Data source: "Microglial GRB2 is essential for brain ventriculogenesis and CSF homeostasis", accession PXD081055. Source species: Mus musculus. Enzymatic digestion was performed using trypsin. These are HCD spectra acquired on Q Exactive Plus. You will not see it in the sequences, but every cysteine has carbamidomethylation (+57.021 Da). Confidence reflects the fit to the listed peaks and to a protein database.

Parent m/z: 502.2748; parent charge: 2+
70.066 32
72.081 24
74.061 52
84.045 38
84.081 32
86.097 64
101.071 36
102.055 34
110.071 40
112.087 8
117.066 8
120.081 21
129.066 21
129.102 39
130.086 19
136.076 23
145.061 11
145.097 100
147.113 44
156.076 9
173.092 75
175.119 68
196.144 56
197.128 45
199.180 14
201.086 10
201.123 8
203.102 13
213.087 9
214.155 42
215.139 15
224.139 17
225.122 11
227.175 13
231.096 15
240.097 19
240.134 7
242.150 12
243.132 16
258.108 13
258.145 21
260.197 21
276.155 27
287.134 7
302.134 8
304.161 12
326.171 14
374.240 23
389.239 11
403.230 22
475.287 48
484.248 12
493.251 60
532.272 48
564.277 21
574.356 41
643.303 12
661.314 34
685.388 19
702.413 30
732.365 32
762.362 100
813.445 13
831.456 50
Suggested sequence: TAEQVTGGIK (99%)
PTMs: none
Molecular formula: C42H74N12O16
Mass error: +0.5 ppm
Cleavages seen: 7 of 9
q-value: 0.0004
Taxon: Mus musculus
Measured neutral mass: 1002.535 Da
Order not shown by the fragments: T1-A2
Peak labels: {"y1": 147.113, "y2": 260.197, "y4": 374.240, "y5": 475.287, "y6": 574.356, "y7": 702.413, "y8": 831.456, "b2": 173.092, "b3": 302.134, "y1-H2O": 129.102, "y1-NH3": 130.086, "y7-NH3": 685.388, "y8-H2O": 813.445, "a1": 74.061, "a2": 145.097, "int. VTG-H2O": 240.134, "int. VTG": 258.145, "imm V": 72.081, "imm E-H2O": 84.045, "imm K-NH3": 84.081, "imm L/I": 86.097, "imm Q": 101.071, "imm E": 102.055}